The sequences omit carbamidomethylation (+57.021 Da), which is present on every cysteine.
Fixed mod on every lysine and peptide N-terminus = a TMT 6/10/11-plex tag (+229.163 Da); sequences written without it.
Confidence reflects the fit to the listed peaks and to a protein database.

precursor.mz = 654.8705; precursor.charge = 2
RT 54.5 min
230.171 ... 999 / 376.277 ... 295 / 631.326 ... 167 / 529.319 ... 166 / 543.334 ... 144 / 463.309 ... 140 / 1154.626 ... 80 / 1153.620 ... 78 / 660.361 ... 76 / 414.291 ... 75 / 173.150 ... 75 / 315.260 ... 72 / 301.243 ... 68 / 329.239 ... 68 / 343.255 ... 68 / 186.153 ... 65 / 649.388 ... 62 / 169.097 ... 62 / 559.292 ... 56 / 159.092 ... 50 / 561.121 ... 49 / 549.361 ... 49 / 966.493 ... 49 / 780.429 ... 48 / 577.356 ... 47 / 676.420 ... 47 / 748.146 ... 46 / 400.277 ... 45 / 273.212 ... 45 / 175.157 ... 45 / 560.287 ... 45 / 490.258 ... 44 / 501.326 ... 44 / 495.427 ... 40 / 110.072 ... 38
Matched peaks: 159.092: imm W; 230.171: intact tag; 315.260: a1; 343.255: b1; 376.277: y1; 400.277: b2; 463.309: y2; 501.326: a3; 529.319: b3; 649.388: y3; 660.361: b4; 780.429: y4; 966.493: y6
Sequence: LGEMWSK [0.99]
Formula: C54[13C]8H99N11[15N]2O15S; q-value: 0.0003; Species: Danio rerio; Order not shown by the fragments: none

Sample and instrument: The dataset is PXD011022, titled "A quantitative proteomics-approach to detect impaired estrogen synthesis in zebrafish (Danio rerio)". The biological source of the sample is Danio rerio. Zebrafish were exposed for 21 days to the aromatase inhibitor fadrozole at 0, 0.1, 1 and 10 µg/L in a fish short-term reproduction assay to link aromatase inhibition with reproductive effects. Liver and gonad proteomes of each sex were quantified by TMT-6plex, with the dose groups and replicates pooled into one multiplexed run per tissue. Sample details: material: liver; time: 21 days exposure. Peptides were produced with trypsin as the protease. The mass spectrometer used for acquisition was Q Exactive.